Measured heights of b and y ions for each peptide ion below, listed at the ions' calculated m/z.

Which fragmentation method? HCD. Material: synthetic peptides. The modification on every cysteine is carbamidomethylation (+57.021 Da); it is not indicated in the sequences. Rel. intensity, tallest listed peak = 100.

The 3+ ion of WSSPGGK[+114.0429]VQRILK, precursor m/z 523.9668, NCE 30
147.113 13 y1
260.197 9 y2
274.119 6 b2
361.151 2 b3
373.281 2 y3
528.338 5 y8^2
529.382 2 y4
556.849 13 y9^2
605.375 100 y10^2
648.891 69 y11^2
657.441 4 y5
692.407 72 y12^2
712.394 7 b12^2
756.509 5 y6
1055.668 1 y8
1112.690 3 y9

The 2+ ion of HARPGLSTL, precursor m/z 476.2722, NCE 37
132.102 97 y1
209.103 39 b2
233.150 21 y2
260.143 23 b5^2
316.685 15 b6^2
360.201 33 b7^2
365.204 26 b3
519.279 11 b5
587.340 10 y6
632.363 25 b6
719.395 17 b7
743.441 24 y7
814.478 100 y8

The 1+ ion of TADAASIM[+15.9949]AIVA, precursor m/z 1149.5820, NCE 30
288.119 29 b3
359.156 37 b4
430.193 76 b5
517.225 50 b6
630.309 30 b7
777.345 53 b8
848.382 100 b9
961.466 37 b10

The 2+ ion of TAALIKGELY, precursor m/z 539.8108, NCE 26
173.092 63 b2
182.081 45 y1
244.129 41 b3
295.165 11 y2
357.213 18 b4
392.732 2 b8^2
418.250 2 y7^2
449.274 2 b9^2
453.768 4 y8^2
470.297 8 b5
481.229 1 y4
489.287 1 y9^2
609.324 22 y5
655.414 2 b7
722.408 58 y6
784.456 24 b8
835.492 38 y7
897.540 39 b9
906.529 100 y8
977.567 5 y9

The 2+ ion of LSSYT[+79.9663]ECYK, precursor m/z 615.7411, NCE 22
147.113 11 y1
201.123 58 b2
288.155 3 b3
310.176 5 y2
451.219 3 b4
470.207 11 y3
472.167 3 y6^2
515.683 49 y7^2
559.199 31 y8^2
599.249 15 y4
761.275 2 b6
780.263 18 y5
921.306 2 b7
943.327 18 y6
1030.359 100 y7
1084.369 3 b8
1117.391 49 y8

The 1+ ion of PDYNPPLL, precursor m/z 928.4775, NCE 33
213.087 8 b2
245.186 2 y2
342.239 15 y3
376.150 6 b3
439.292 100 y4
490.193 10 b4
587.246 9 b5
684.299 1 b6
797.383 3 b7

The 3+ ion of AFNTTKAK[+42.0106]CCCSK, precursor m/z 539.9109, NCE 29
147.113 3 y1
219.113 13 b2
234.145 2 y2
394.175 2 y3
542.241 8 y8^2
554.206 3 y4
592.765 19 y9^2
643.289 29 y10^2
700.310 100 y11^2
714.237 7 y5
773.844 8 y12^2
884.342 5 y6
955.379 11 y7
1083.474 3 y8
1184.522 2 y9

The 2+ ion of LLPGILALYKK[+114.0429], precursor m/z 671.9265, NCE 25
227.175 4 b2
261.156 2 y1
381.250 3 b4
389.251 2 y2
494.334 2 b5
552.314 4 y3
558.842 100 y9^2
607.418 2 b6
615.384 2 y10^2
665.398 4 y4
678.455 2 b7
736.435 7 y5
791.539 1 b8
849.519 7 y6
1019.625 2 y8
1116.678 11 y9

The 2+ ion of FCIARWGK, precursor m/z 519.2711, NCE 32
147.113 23 y1
204.134 8 y2
308.106 44 b2
365.722 5 y6^2
390.214 6 y3
421.190 3 b3
445.737 46 y7^2
546.315 10 y4
617.352 57 y5
648.329 6 b5
730.436 100 y6
834.408 3 b6
890.466 31 y7

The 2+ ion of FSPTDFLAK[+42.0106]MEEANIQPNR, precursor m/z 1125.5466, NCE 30
175.119 9 y1
235.108 4 b2
289.162 3 y2
386.215 100 y3
433.208 11 b4
514.273 45 y4
548.235 10 b5
627.357 10 y5
695.304 9 b6
741.400 23 y6
808.388 9 b7
812.437 24 y7
879.425 8 b8
941.480 23 y8
1008.496 8 y17^2
1049.530 9 b9
1070.522 40 y9
1180.571 2 b10
1201.563 65 y10
1371.669 41 y11
1442.706 47 y12
1555.790 17 y13
1702.858 6 y14
1817.885 2 y15

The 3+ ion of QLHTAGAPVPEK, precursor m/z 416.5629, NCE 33
147.113 15 y1
187.108 2 y3^2
276.155 11 y2
285.168 13 y5^2
304.661 2 b6^2
373.208 100 y3
379.209 5 b3
435.240 2 y9^2
472.277 8 y4
480.257 3 b4
551.294 2 b5
569.329 12 y5
608.315 8 b6
679.352 12 b7
697.388 3 y7
768.425 1 y8

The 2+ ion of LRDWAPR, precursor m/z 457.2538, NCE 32
175.119 76 y1
270.192 17 b2
272.172 25 y2
321.672 2 b5^2
343.209 20 y3
385.219 60 b3
400.712 17 y6^2
529.288 100 y4
571.299 14 b4
642.336 83 b5
644.315 100 y5
739.389 13 b6
800.416 14 y6

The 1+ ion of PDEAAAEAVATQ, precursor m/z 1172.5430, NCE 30
147.076 4 y1
213.087 15 b2
248.124 8 y2
319.161 4 y3
342.130 46 b3
413.167 60 b4
484.204 54 b5
489.267 1 y5
555.241 47 b6
684.284 53 b7
755.321 100 b8
854.389 33 b9
925.426 12 b10
1026.474 4 b11

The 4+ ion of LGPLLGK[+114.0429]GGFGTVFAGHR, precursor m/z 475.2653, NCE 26
171.113 22 b2
175.119 7 y1
185.103 3 y3^2
220.622 10 y4^2
268.166 21 b3
294.156 35 y5^2
331.175 3 y9^3
343.690 8 y6^2
369.199 44 y3
381.250 23 b4
394.214 5 y7^2
397.250 2 b7^2
422.725 17 y8^2
440.236 67 y4
449.902 8 y12^3
468.909 29 y13^3
494.334 19 b5
496.259 10 y9^2
506.604 22 y14^3
524.770 11 y10^2
527.806 2 b10^2
551.355 4 b6
553.281 53 y11^2
576.650 56 y16^3
587.305 100 y5
595.657 54 y17^3
606.840 7 b12^2
656.375 7 b13^2
674.349 11 y12^2
686.373 17 y6
702.860 31 y13^2
759.402 20 y14^2
787.421 6 y7
793.493 4 b7
815.944 7 y15^2
844.442 8 y8